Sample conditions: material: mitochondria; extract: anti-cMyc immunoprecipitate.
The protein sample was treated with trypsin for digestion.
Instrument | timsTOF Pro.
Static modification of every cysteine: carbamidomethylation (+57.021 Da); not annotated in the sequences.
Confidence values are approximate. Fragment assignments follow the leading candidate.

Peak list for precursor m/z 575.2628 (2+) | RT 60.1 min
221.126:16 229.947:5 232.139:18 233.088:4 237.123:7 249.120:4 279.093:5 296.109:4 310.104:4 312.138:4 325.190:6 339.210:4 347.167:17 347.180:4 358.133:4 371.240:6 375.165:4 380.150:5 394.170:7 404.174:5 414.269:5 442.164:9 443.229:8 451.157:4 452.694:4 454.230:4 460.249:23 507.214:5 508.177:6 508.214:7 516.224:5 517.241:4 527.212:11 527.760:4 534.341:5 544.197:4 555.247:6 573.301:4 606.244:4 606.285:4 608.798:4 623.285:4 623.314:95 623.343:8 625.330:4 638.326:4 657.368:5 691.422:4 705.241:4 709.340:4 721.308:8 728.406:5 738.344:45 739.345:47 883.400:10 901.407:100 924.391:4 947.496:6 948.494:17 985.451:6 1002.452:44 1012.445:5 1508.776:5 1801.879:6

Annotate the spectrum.
y2+ +GR at 232.139 | y3+ +D at 347.167 | y4+ +I at 460.249 | y5+ +Y at 623.314 | y6+ +D at 738.344 | y7+ +Y at 901.407 | y8+ +T at 1002.452 | b2+ +FT at 249.120 | b4+ +YD at 527.212 | y4-NH3+ at 443.229 | y5-NH3+ at 606.285 | y6-NH3+ at 721.308 | y7-H2O+ at 883.400 | b3-H2O+ at 394.170 | a2+ at 221.126 | int. YDY at 442.164 | int. YDYI at 555.247

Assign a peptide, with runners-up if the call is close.
FTYDYIDGR - confident

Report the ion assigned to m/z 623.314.
The ion y5+ accounts for m/z 623.314: the last 5 residues (YIDGR), charge 1+.

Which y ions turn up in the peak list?
y2, y3, y4, y5, y6, y7 and y8.

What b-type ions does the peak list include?
b2 and b4.

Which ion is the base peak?
What appears at m/z 901.407 is y7+, namely the last 7 residues (YDYIDGR), charge 1+.